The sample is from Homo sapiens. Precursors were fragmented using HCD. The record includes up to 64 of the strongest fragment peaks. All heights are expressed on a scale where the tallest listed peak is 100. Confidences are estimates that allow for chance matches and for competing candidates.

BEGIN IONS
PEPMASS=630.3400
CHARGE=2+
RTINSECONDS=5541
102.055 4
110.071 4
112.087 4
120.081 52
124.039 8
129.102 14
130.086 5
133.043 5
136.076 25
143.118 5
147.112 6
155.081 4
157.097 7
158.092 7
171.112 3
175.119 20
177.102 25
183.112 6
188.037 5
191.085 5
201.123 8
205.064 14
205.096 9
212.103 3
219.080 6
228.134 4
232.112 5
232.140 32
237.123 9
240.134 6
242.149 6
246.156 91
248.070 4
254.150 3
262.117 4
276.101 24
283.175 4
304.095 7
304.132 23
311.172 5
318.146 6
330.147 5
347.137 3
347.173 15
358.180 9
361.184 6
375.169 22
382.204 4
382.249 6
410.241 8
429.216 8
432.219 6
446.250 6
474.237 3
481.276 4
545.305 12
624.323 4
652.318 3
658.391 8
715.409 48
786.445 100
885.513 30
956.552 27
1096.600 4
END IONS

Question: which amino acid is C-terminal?
It is arginine (R).

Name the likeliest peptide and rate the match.
VGM[Oxidation]AVAGLLADAR 99%

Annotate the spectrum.
112.087 (Imm-R-NH3), 129.102 (a2+), 143.118 (internal AV-CO), 157.097 (b2+), 158.092 (y1-NH3+), 171.112 (internal AV), 175.119 (y1+), 191.085 (internal M[Oxidation]A-CO), 205.064 (internal GM[Oxidation]), 219.080 (internal M[Oxidation]A), 228.134 (internal VAG), 240.134 (b3-CH4SO+), 242.149 (internal AVA), 246.156 (y2+), 276.101 (internal GM[Oxidation]A), 304.132 (b3+), 311.172 (b4-CH4SO+), 318.146 (internal M[Oxidation]AV), 347.173 (a4+), 361.184 (y3+), 375.169 (b4+), 410.241 (b5-CH4SO+), 432.219 (y4+), 474.237 (b5+), 481.276 (b6-CH4SO+), 545.305 (y5+), 658.391 (y6+), 715.409 (y7+), 786.445 (y8+), 885.513 (y9+), 956.552 (y10+)

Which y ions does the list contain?
y1, y2, y3, y4, y5, y6, y7, y8, y9 and y10.

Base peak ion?
The peak at m/z 786.445 is y8+: the last 8 residues (AGLLADAR), charge 1+.

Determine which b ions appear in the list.
b2, b3, b4 and b5.

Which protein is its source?
Proteasome subunit alpha type-3 (PSMA3, P25788), residues 74 to 86.